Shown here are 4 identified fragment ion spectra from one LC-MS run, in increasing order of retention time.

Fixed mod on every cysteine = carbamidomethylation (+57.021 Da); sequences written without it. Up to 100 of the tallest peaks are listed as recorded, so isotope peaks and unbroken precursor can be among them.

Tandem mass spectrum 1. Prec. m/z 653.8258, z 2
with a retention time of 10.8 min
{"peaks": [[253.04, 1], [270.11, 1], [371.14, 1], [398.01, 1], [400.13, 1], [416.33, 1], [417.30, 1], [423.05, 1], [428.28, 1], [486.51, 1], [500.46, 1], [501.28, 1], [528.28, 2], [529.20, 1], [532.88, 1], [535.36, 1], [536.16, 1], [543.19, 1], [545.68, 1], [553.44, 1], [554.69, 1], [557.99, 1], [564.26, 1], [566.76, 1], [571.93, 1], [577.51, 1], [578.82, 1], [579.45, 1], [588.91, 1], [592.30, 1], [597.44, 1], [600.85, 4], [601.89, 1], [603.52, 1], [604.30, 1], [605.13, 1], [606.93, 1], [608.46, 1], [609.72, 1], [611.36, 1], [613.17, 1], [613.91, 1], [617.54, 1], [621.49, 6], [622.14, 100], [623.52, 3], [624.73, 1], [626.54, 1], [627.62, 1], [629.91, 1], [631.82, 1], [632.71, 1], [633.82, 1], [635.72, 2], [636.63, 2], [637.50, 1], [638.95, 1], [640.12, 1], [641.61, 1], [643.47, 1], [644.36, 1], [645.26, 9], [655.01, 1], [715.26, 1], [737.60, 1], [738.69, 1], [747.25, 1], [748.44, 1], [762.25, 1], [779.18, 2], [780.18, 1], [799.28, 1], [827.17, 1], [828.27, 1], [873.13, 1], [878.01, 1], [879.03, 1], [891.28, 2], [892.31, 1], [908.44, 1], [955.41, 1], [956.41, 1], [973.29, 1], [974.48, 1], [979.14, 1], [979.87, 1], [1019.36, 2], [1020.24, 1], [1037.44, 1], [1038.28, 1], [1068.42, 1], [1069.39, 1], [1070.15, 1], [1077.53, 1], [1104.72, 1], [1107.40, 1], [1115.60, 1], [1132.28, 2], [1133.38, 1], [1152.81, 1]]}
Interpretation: LREEM(ox)SEQIR (high)
Calculated mass: 1305.6347 Da
Matched intensity: 1%
Species: Akkermansia muciniphila
Peak labels:
* 779.18 = y6
* 780.18 = y6 iso1

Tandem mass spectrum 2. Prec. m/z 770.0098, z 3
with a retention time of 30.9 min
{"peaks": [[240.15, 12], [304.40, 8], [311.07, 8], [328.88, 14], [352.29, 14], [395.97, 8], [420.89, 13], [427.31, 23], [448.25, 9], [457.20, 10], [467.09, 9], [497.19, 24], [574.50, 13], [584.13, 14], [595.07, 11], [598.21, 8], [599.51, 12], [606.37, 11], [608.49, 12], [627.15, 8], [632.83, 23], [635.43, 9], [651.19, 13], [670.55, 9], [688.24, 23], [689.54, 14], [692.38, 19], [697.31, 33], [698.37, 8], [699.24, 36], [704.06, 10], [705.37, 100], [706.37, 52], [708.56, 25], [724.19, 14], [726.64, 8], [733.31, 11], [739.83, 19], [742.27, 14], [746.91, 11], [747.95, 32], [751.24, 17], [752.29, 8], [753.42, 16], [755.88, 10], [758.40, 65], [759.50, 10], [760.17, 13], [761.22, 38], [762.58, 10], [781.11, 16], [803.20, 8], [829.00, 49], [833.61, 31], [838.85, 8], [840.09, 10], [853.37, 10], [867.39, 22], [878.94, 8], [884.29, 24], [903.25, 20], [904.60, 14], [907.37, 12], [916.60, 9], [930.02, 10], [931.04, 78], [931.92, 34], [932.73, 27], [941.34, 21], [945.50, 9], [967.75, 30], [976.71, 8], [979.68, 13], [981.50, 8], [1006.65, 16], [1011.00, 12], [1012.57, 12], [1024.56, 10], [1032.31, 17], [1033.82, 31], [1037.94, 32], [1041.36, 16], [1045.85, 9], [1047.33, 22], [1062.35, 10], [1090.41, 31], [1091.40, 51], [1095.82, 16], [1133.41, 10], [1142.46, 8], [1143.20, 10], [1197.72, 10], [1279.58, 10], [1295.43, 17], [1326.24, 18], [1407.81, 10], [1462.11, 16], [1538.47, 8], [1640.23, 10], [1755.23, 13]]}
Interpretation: QSTMGFGAMAADNADYAAMKEK (high)
Calculated mass: 2306.9970 Da
Matched intensity: 17%
Species: Akkermansia muciniphila
Peak labels:
* 606.37 = y5
* 420.89 = y7++
* 699.24 = y13++
* 829.00 = y16++
* 931.04 = y18++
* 1047.33 = y20++
* 1090.41 = y21++
* 448.25 = b4
* 1037.94 = y20-H2O++
* 632.83 = b13-H2O++

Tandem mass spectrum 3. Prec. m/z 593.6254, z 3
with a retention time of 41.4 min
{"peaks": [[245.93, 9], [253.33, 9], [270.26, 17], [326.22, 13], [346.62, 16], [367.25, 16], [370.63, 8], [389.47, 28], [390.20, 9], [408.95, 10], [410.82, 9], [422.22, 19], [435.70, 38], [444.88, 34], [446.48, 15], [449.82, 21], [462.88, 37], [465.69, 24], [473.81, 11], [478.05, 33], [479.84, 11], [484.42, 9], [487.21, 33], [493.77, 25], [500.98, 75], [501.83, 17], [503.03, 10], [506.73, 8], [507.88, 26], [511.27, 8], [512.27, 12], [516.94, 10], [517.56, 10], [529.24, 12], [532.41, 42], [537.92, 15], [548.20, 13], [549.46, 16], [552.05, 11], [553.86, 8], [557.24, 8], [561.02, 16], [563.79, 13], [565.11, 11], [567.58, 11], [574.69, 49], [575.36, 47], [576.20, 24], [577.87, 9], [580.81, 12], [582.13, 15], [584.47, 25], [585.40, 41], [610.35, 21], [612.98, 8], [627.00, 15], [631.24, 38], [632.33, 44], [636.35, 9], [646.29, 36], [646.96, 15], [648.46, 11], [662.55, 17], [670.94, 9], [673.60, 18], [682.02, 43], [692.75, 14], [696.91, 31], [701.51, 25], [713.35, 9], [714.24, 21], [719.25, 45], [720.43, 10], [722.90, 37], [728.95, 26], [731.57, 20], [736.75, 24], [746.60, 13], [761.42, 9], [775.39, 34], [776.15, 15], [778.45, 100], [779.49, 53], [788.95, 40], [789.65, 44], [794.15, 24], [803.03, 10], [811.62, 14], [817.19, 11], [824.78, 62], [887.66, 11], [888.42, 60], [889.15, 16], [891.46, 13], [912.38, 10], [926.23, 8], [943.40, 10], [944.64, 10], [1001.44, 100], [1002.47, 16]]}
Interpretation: MADMRDPAIFDEVLR (very high)
Calculated mass: 1777.8491 Da
Matched intensity: 31%
Species: Akkermansia muciniphila
Peak labels:
* 631.24 = y5
* 778.45 = y6
* 891.46 = y7
* 446.48 = y7++
* 731.57 = y12++
* 788.95 = y13++
* 824.78 = y14++
* 888.42 = b8
* 444.88 = b8++
* 1001.44 = b9
* 574.69 = b10++
* 632.33 = b11++
* 696.91 = b12++
* 746.60 = b13++
* 803.03 = b14++
* 779.49 = y6 iso1
* 1002.47 = b9 iso1

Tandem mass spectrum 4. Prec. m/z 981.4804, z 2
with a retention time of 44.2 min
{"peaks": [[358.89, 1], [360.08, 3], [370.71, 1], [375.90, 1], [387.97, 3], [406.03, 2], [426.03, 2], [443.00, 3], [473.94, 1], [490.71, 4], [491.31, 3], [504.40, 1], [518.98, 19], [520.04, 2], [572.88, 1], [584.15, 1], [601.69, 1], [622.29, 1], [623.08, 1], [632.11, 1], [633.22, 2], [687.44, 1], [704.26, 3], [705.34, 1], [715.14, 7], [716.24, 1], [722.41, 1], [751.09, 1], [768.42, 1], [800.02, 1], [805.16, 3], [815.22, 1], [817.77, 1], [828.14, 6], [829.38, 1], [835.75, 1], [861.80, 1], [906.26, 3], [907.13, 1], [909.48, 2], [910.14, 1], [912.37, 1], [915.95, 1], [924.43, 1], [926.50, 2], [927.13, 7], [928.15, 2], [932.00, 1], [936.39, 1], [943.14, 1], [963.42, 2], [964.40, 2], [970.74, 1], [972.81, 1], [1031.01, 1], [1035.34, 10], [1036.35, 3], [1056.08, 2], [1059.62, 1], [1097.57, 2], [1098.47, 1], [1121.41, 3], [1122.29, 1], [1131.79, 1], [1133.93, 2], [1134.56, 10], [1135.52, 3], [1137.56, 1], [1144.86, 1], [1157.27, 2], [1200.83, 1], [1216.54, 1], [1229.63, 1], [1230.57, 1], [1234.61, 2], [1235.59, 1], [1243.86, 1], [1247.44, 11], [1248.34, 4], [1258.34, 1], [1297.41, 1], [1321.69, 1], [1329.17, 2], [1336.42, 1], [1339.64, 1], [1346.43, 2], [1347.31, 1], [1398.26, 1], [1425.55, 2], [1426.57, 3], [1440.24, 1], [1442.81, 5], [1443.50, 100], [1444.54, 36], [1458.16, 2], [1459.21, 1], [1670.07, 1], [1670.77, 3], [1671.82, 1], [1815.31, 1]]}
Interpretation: MCGGIPVIVETTAENGWK (very high)
Calculated mass: 1960.9387 Da
Matched intensity: 74%
Species: Akkermansia muciniphila
Peak labels:
* 704.26 = y6
* 805.16 = y7
* 906.26 = y8
* 1035.34 = y9
* 1134.56 = y10
* 1247.44 = y11
* 1346.43 = y12
* 1443.50 = y13
* 1670.77 = y16
* 406.03 = b4
* 518.98 = b5
* 715.14 = b7
* 828.14 = b8
* 927.13 = b9
* 1157.27 = b11
* 1425.55 = y13-H2O
* 1426.57 = y13-NH3
* 387.97 = b4-H2O
* 520.04 = b5 iso1
* 705.34 = y6 iso1
* 716.24 = b7 iso1
* 907.13 = y8 iso1
* 928.15 = b9 iso1
* 1036.35 = y9 iso1
* 1135.52 = y10 iso1
* 1248.34 = y11 iso1
* 1347.31 = y12 iso1
* 1444.54 = y13 iso1
* 1671.82 = y16 iso1

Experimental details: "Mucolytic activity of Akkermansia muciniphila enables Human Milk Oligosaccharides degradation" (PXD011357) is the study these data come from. Source species: Akkermansia muciniphila ATCC BAA-835. The sample: strain: Muc T (ATCC BAA-835); material: cells; genotype: wild type; medium: basal medium with 0.5% purified mucin; time: 15 h. Protein digestion was performed with trypsin. Fragmentation by CID; spectra measured on LTQ Orbitrap. Expect fragment mass errors of up to 0.5 m/z.